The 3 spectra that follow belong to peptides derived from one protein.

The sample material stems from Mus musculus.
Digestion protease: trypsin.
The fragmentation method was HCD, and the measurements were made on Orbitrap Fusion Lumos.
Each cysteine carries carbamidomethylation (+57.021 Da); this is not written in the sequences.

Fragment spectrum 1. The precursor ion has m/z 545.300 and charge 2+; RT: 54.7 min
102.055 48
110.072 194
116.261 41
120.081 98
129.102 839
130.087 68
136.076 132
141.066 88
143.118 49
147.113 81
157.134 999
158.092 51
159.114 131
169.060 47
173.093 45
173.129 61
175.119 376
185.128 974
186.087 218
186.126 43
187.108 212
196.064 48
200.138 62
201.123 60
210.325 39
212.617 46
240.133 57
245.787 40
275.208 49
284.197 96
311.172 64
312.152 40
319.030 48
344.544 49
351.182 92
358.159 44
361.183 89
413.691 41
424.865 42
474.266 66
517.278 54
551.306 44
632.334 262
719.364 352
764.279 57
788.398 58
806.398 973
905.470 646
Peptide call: AIVSSGTLADR (near certain)
Fragment annotation: a2 (157.134); b2 (185.128); y8 (806.398); y9 (905.470); y1 (175.119); y7 (719.364); y6 (632.334); int VS (187.108); int VS-CO (159.114); b3 (284.197); y7-H2O(2+) (351.182); y3 (361.183); y4 (474.266); y1-NH3 (158.092)

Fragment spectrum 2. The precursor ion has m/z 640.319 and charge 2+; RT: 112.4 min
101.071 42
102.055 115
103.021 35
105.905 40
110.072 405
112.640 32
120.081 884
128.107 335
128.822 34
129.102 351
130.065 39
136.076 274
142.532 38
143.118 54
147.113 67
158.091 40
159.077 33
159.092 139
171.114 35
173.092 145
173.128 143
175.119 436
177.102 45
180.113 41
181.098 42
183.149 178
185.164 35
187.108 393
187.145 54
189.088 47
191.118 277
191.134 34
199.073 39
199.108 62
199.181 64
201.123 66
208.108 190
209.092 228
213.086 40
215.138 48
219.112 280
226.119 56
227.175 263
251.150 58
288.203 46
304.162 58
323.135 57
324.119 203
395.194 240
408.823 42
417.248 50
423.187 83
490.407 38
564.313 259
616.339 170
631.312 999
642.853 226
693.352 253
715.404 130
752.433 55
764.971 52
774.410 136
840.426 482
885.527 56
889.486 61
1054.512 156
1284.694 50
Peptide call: QPDVFEFLER (near certain)
Fragment annotation: precursor-H2O(2+) (631.312); immonium F (120.081); y6 (840.426); y1 (175.119); y4 (564.313); y5 (693.352); b2-NH3 (209.092); b3-NH3 (324.119); b2-H2O (208.108); y8 (1054.512); immonium E (102.055); b4-NH3 (423.187); y2 (304.162); b3-H2O (323.135); b2 (226.119); y3 (417.248); a1 (101.071); int PD (213.086); y1-NH3 (158.091)

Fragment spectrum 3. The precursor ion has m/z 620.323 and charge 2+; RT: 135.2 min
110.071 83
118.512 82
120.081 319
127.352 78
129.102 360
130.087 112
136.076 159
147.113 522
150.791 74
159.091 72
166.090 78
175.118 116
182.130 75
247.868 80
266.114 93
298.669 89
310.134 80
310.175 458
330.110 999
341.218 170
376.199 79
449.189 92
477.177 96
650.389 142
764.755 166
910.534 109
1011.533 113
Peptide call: [Gln->pyro-Glu]-QAM[Oxidation]FLNLIYK (near certain)
Fragment annotation: b3 (330.110); y1 (147.113); y2 (310.175); y1-H2O (129.102); immonium F (120.081); int LNL (341.218); immonium Y (136.076); y5 (650.389); y1-NH3 (130.087); y7 (910.534); b4 (477.177); b3-CH4SO (266.114)

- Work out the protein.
  CCAAT/enhancer-binding protein zeta (Cebpz, P53569).

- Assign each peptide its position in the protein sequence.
  QPDVFEFLER (163-172), AIVSSGTLADR (237-247), QAMFLNLIYK (563-572).

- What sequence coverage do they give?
  31 of its 1052 residues (3%).